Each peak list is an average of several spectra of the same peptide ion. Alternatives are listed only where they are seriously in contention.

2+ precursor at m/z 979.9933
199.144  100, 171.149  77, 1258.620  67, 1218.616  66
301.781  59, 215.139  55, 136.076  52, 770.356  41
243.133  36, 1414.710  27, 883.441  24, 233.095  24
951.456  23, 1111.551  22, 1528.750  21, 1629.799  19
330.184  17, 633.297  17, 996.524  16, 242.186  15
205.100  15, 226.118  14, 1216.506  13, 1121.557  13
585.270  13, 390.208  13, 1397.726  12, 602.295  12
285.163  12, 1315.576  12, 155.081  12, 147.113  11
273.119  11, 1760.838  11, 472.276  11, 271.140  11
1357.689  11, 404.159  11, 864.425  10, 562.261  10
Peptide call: VVMTNGVFDILHAGHVSY
Estimated confidence: 99%
Lower-ranked matches: none close
Modified residues: none | Formula: C89H135N23O25S | Calculated mass: 1957.9720 Da | Cleavages seen: 12 of 17 | From protein: Bifunctional protein HldE (hldE, P76658) | Protein positions: 342-359
Peak labels: 562.261: y5; 633.297: y6; 770.356: y7; 883.441: y8; 996.524: y9; 1111.551: y10; 1258.620: y11; 1357.689: y12; 1414.710: y13; 1528.750: y14; 1629.799: y15; 1760.838: y16; 199.144: b2; 330.184: b3; 602.295: b6; 1397.726: b13; 585.270: b6-NH3; 171.149: a2; 205.100: int MT-CO; 233.095: int MT; 271.140: int NGV; 273.119: int TNG; 404.159: int MTNG; 136.076: imm. Y

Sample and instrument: Organism: Escherichia coli. Fragmentation | HCD.